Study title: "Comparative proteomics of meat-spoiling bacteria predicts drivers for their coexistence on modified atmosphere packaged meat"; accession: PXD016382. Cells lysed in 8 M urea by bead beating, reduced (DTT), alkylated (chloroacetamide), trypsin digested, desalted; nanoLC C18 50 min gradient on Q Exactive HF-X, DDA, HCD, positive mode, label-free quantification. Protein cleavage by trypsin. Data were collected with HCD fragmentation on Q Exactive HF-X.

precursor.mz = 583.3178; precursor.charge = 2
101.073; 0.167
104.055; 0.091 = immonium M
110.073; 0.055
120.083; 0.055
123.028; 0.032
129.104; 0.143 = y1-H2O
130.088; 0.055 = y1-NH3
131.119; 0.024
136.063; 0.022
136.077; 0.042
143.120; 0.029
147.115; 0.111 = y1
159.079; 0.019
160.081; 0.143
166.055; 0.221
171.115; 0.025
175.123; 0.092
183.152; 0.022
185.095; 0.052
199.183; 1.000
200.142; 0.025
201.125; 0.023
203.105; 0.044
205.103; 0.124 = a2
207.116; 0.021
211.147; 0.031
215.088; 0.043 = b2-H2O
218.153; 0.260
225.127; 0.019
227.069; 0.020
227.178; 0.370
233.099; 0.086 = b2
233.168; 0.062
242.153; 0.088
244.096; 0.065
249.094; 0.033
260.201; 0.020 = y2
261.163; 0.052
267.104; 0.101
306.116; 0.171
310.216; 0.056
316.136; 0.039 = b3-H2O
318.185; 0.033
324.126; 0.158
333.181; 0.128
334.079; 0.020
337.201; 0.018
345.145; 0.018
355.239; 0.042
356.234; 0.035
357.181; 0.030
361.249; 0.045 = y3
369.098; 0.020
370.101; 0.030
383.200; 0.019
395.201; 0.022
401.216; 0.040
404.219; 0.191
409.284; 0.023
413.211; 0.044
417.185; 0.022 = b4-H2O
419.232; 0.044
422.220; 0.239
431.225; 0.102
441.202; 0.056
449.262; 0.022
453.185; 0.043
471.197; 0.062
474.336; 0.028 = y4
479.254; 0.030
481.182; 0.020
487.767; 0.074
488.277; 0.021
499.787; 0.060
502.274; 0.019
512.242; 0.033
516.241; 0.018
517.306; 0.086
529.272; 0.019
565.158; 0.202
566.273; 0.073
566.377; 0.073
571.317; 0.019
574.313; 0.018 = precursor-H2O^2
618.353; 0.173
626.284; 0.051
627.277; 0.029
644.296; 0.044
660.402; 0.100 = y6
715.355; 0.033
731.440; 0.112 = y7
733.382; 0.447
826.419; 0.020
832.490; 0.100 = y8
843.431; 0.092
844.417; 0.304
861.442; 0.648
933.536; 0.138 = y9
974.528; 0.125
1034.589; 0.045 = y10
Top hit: MTTTAGEITLK, 90%
Mods: none
Calculated mass: 1164.6060 Da
Explained intensity: 15%
Backbone bonds with an ion: 9 of 10